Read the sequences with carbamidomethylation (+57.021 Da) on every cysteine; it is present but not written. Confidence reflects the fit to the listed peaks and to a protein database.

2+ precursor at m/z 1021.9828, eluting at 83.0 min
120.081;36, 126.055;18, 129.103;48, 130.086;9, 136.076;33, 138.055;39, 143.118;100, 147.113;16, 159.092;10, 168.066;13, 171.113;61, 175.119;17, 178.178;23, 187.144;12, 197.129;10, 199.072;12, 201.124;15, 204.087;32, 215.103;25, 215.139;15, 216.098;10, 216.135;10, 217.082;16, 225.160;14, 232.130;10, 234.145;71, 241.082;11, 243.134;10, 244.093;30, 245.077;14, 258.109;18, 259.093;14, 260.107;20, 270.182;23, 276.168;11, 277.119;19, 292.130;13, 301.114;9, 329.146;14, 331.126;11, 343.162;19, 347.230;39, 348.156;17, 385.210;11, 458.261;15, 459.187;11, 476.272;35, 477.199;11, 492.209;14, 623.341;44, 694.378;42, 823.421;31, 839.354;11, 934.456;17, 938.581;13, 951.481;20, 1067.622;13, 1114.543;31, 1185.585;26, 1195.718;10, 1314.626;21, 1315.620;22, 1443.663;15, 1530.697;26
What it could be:
1. GIVDQSQ[Deamidated]Q[Deamidated]AYQEAFEISK | 0.99
Molecular formula: C89H135N21O34
Calculated mass: 2041.9480 Da
Precursor error: +1.5 ppm
Intensity explained: 77%
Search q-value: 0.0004
Measured neutral mass: 2041.951 Da
Annotation: 143.118 [a2], 234.145 [y2], 171.113 [b2], 129.103 [y1-H2O], 623.341 [y5], 694.378 [y6], 347.230 [y3], 120.081 [immonium F], 476.272 [y4], 136.076 [immonium Y], 1114.543 [y9], 823.421 [y7], 244.093 [int(DQ)], 1185.585 [y10], 1530.697 [y13], 215.103 [int(VD)], 270.182 [b3], 1315.620 [y11 isotope], 1314.626 [y11], 951.481 [y8], 277.119 [int(FE)], 343.162 [int(VDQ)], 258.109 [int(QE)], 348.156 [int(EAF)], 934.456 [y8-NH3], 147.113 [y1], 217.082 [int(SQ[Deamidated])], 201.124 [int(IS)], 1443.663 [y12], 458.261 [y4-H2O], 215.139 [int(EI-CO)], 259.093 [int(Q[Deamidated]Q[Deamidated])], 329.146 [int(QEA)], 492.209 [int(Q[Deamidated]AYQ)], 292.130 [int(YQ)], 199.072 [int(SQ[Deamidated]-H2O)], 385.210 [b4], 477.199 [int(EAFE)], 331.126 [int(DQS)], 216.135 [y2-H2O], 216.098 [int(QS)], 243.134 [int(EI)], 130.086 [y1-NH3]

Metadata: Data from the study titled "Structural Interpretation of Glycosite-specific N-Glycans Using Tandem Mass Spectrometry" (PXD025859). The digesting enzyme was trypsin. Measured on Orbitrap Fusion Lumos (HCD).